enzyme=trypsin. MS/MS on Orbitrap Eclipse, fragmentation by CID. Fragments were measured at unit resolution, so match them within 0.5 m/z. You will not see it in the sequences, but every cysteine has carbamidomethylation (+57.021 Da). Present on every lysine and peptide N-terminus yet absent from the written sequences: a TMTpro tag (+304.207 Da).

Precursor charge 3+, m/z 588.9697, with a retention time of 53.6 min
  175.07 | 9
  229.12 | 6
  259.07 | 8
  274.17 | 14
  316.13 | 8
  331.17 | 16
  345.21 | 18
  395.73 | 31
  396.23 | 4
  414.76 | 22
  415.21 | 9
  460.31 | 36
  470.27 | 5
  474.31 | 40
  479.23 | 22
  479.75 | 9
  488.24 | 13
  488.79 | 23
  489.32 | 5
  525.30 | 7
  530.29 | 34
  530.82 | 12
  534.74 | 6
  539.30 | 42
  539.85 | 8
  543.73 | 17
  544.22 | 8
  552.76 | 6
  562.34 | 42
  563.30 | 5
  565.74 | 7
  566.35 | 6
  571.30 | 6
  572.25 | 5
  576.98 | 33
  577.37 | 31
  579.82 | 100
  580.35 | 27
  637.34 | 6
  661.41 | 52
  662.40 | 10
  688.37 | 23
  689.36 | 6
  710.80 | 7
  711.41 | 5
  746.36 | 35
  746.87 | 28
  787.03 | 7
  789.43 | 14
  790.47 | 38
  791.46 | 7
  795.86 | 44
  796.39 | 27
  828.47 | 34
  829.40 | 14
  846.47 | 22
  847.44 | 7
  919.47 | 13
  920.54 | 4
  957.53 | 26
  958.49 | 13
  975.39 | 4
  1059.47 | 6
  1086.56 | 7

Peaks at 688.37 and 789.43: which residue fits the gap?
The match is threonine (T): gap 101.06, residue mass 101.05.

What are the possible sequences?
AGEVEEGTVDEAVR
Chance of being right: 0.99
Next best: none

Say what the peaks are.
y1 = 175.07 | y2 = 274.17 | b4^2 = 331.17 | y3 = 345.21 | y8-H2O^2 = 414.76 | b6^2 = 460.31 | y4 = 474.31 | y9-H2O^2 = 479.23 | y9^2 = 488.24 | b8-H2O^2 = 530.29 | b8^2 = 539.30 | y10-H2O^2 = 543.73 | y10^2 = 552.76 | b3 = 562.34 | b3 isotope = 563.30 | y5-H2O = 571.30 | b9-H2O^2 = 579.82 | b10-H2O^2 = 637.34 | b4 = 661.41 | b4 isotope = 662.40 | y6 = 688.37 | y6 isotope = 689.36 | b11^2 = 710.80 | b12^2 = 746.36 | b13-H2O^2 = 787.03 | y7 = 789.43 | b5 = 790.47 | b5 isotope = 791.46 | b13^2 = 795.86 | y8 = 846.47 | y8 isotope = 847.44 | b6 = 919.47 | b6 isotope = 920.54 | y9-H2O = 957.53 | y9-H2O isotope = 958.49 | y9 = 975.39 | b8-H2O = 1059.47 | y10-H2O = 1086.56

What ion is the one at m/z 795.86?
mz=795.86; ion=b13^2; description=the first 13 residues (AGEVEEGTVDEAV), charge 2+

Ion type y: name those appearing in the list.
y1, y2, y3, y4, y6, y7, y8, y9 and y10.

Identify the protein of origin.
Beta-glucosidase (KY5_2472c, A0A291Q6S7), residues 275 to 288.